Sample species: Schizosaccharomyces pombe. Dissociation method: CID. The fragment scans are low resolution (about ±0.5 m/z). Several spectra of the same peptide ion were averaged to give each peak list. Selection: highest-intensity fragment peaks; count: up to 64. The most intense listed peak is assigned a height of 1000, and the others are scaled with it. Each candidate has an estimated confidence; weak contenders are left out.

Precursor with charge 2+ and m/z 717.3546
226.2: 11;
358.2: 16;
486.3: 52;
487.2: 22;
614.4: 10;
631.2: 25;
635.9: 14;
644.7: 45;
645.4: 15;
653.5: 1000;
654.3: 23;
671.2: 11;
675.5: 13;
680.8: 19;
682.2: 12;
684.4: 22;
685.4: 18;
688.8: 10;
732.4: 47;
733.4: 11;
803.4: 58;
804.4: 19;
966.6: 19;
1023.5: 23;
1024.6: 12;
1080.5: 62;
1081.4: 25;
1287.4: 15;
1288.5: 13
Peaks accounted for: 631.2 [b7+], 653.5 [y13++], 684.4 [b8-H2O+], 732.4 [y7+], 733.4 [y7+ 13C], 803.4 [y8+], 804.4 [y8+ 13C], 1023.5 [y10+], 1024.6 [y10+ 13C], 1080.5 [y11+], 1081.4 [y11+ 13C]
Candidate sequences: {"GAPQGGYAGEQTGIK": 0.99}
Molecular formula: C61H96N18O22
Monoisotopic mass: 1432.6947 Da
Matched intensity: 79%
Bond coverage: 5 of 14
From protein: Uncharacterized protein C3B8.09 (SPBC3B8.09, Q1MTS0)
Residues: 573-587
Taxon: Schizosaccharomyces pombe
Order taken from the database: G1-A2, P3-Q4, G6-Y7, G9-K15